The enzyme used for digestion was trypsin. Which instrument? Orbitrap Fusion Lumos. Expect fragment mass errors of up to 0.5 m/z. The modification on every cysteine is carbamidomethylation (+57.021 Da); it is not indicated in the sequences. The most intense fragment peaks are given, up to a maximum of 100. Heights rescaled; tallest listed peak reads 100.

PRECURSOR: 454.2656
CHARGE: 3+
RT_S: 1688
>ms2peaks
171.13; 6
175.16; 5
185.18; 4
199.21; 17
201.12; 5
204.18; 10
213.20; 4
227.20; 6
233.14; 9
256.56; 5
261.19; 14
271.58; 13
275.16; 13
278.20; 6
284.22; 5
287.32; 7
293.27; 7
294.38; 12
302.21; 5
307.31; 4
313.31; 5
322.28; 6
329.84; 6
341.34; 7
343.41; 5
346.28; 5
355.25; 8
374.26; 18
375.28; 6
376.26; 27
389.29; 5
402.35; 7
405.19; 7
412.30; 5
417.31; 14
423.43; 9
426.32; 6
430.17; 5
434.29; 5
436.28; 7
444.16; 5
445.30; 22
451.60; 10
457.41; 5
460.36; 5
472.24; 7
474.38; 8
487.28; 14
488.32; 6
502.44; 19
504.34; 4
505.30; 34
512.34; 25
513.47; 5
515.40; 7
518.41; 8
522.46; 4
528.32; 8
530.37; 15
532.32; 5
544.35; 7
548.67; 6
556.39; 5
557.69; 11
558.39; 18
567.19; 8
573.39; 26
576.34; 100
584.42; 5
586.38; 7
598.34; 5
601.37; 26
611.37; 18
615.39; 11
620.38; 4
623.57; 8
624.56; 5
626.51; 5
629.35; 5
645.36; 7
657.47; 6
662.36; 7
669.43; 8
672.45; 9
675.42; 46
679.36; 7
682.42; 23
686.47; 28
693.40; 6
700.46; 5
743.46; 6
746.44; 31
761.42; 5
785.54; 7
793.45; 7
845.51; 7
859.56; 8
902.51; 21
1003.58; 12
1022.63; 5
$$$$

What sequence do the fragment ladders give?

At charge 3+, a precursor m/z of 454.2656 gives a neutral mass of 1359.775 Da.

y ions read from the C-terminal end; the starting point is water plus a proton (19.018):
y2 204.18: +185.16 = possibly A + N, or G + K/Q (order not shown)
y3 275.16: +70.98 = A
y4 376.26: +101.10 = T
y5 505.30: +129.04 = E
y6 576.34: +71.04 = A
y7 675.42: +99.08 = V
y8 746.44: +71.02 = A
y9 859.56: +113.12 = L/I
y10 1022.63: +163.07 = Y
Step from the final y ion to the whole peptide (MH+): 338.15 = a gap that this step does not resolve

b-ion ladder, read starting at the N-terminus, from a single proton (1.007):
b? 502.44: +501.43 = a gap that this step does not resolve
b? 615.39: +112.95 = L/I
b? 686.47: +71.08 = A
b? 785.54: +99.07 = V

Sequence with mass gaps: [gap 338.15]YLAVAETA[gap 185.16]. I and L are not distinguished.

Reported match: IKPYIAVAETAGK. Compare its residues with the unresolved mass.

The gap of 338.15 is IKP, calculated 338.232.
The gap of 185.16 is GK, calculated 185.116.
Total: 1359.776 Da calculated, 1359.775 Da from the precursor.

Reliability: confident
What each peak is: y2 at 204.18, y3 at 275.16, y4 at 376.26, y5 at 505.30, y6 at 576.34, y7 at 675.42, y8 at 746.44, y9 at 859.56, y10 at 1022.63, b4 at 502.44, b5 at 615.39, b6 at 686.47, b7 at 785.54, y5-H2O at 487.28, b3-NH3 at 322.28, b6-NH3 at 669.43